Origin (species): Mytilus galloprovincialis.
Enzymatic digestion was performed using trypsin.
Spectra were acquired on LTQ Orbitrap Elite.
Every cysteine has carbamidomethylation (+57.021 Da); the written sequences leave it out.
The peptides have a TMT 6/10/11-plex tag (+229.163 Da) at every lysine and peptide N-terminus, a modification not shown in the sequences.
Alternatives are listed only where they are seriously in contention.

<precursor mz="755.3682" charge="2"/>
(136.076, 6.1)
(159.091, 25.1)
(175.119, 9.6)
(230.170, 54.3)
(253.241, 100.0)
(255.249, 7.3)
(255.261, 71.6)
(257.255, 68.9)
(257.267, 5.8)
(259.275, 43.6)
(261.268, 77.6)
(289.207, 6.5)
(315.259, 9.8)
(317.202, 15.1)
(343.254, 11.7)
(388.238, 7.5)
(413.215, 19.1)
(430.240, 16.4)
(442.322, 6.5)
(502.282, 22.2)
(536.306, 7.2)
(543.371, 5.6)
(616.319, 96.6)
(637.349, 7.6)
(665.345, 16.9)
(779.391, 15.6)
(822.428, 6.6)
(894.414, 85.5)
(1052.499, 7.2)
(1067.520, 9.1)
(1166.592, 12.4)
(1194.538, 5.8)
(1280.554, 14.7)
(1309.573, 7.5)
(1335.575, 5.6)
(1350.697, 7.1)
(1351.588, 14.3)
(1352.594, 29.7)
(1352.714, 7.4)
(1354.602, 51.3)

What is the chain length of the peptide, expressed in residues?
A total of 12 residues.

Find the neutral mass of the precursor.
In daltons, 1508.722, from (m/z − 1.00728) × 2.

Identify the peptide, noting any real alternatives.
SAGGYNDWPTGR
P(correct): 0.99

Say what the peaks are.
175.12 -> y1, 430.24 -> y4, 616.32 -> y5, 317.20 -> b1, 388.24 -> b2, 502.28 -> b4, 665.35 -> b5, 779.39 -> b6, 894.41 -> b7, 413.22 -> y4-NH3, 289.21 -> a1, 637.35 -> a5, 136.08 -> Y immonium, 159.09 -> W immonium, 230.17 -> cleaved tag